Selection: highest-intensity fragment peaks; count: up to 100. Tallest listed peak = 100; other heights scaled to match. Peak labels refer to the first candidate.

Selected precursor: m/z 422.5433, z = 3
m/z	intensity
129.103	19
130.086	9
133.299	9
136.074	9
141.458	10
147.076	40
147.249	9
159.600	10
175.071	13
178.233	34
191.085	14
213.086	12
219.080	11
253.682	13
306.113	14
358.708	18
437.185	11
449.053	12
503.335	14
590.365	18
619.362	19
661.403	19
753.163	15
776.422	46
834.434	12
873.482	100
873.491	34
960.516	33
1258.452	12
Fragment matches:
503.335: y4
590.365: y5 +S
661.403: y6 +A
776.422: y7 +D
873.482: y8 +P
960.516: y9 +S
175.071: b2 +SS
306.113: b3 +M
129.103: y1-H2O
130.086: y1-NH3
147.076: a2
191.085: int. SM-CO
213.086: int. PD
219.080: int. SM
Best match: SSMSPDASSIRK
How sure: near certain, 99%
Calculated mass: 1264.6082 Da
Precursor error: -0.1 ppm
Matched intensity: 62%
Bond coverage: 7 of 11
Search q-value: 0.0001
Organism: Trichoplusia ni
Precursor neutral mass: 1264.608 Da
Residues the ladder does not order: S9-K12

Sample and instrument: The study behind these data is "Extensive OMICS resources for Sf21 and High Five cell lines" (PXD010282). The study covers Spodoptera frugiperda and Trichoplusia ni. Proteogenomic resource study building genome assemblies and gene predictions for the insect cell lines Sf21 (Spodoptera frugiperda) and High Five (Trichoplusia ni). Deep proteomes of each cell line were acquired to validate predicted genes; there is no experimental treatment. The sample: strain: High Five; material: cells; extract: tryptic peptides, high pH reversed-phase prefractionated; method: MaxQuant Andromeda peak list, HCD FTMS. Enzymatic digestion was performed using trypsin. The peak lists were processed by MaxQuant, which moves fragments of known charge to their 1+ m/z.